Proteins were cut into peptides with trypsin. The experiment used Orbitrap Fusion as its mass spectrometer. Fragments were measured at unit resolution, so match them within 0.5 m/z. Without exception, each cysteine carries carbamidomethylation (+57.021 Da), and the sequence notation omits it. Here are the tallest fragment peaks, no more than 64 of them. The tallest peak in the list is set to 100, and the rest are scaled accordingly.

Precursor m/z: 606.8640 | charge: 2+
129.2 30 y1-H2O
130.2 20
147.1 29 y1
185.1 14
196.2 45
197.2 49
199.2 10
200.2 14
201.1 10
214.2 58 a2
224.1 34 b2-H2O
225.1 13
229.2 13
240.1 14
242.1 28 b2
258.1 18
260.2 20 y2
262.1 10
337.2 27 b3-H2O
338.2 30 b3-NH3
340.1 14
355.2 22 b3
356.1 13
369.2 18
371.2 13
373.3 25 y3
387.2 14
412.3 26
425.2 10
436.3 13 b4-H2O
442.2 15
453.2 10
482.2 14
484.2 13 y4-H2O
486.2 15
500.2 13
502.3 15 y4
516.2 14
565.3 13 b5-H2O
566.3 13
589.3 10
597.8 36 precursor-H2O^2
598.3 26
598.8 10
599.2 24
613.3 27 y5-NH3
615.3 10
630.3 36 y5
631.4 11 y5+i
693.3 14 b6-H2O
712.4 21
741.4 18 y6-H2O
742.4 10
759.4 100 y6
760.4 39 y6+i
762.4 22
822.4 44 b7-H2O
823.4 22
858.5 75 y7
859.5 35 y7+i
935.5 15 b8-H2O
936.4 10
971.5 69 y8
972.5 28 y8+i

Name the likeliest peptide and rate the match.
- QLLVEQELLK, probability 99%

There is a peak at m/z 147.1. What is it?
What appears at m/z 147.1 is y1, namely the last residue (K), charge 1+.